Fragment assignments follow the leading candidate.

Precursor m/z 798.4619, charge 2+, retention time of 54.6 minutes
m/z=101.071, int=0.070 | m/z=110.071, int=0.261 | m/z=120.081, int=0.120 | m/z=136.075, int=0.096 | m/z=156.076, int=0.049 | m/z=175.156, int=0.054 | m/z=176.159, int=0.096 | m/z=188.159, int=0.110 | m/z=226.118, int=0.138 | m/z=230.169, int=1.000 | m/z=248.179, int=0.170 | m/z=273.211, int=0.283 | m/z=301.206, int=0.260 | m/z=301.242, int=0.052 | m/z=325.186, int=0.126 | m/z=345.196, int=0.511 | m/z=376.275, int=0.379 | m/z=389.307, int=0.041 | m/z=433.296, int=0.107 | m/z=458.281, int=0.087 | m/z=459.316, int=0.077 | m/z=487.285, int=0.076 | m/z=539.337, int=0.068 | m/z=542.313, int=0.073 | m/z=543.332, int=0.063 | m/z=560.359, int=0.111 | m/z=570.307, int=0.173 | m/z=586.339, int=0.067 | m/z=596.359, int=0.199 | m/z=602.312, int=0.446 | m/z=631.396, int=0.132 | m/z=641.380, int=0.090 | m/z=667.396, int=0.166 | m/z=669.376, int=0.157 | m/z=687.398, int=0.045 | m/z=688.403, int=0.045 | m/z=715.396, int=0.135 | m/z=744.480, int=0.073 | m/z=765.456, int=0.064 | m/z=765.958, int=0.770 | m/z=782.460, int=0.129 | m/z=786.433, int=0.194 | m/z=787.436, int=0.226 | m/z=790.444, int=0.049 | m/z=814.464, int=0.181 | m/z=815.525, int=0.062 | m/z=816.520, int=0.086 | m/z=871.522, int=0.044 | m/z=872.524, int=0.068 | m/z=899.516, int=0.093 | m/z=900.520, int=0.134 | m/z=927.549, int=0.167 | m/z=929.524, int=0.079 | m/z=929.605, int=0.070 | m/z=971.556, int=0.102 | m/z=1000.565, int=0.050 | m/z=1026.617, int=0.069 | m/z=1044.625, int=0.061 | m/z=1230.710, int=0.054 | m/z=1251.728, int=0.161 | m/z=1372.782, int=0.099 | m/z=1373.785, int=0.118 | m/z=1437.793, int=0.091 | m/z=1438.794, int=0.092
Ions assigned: 101.071 imm. Q, 120.081 imm. F, 136.075 imm. Y, 230.169 tag ion, 325.186 int(PQV), 345.196 b1, 376.275 y1, 539.337 y2, 542.313 a3, 570.307 b3, 596.359 y3, 641.380 a4, 667.396 y4, 669.376 b4, 782.460 b5, 814.464 y5, 927.549 y6, 929.524 b6, 1000.565 b7, 1026.617 y7, 1251.728 y9
Assignment: (tmt)-DPQVLFAGYK(tmt)
Confidence: very high
Modifications: a TMT 6/10/11-plex tag on the N-terminus and a TMT 6/10/11-plex tag on K10
Formula: C70[13C]8H120N14[15N]2O19
Explained intensity: 43%
Bond coverage: 8 of 9
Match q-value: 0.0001
Neutral mass: 1594.909 Da

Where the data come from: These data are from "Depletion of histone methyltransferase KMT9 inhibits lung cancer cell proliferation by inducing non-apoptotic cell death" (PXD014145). The origin of the sample is Homo sapiens. Sample conditions: strain: A549; material: cells; time: 3 days after transfection; medium: DMEM with 10% fetal calf serum; mixed conditions: siControl and siKMT9alpha knock-down, 4 replicates each. Enzyme used for proteolysis: trypsin. Fragmentation by HCD; spectra measured on Q Exactive.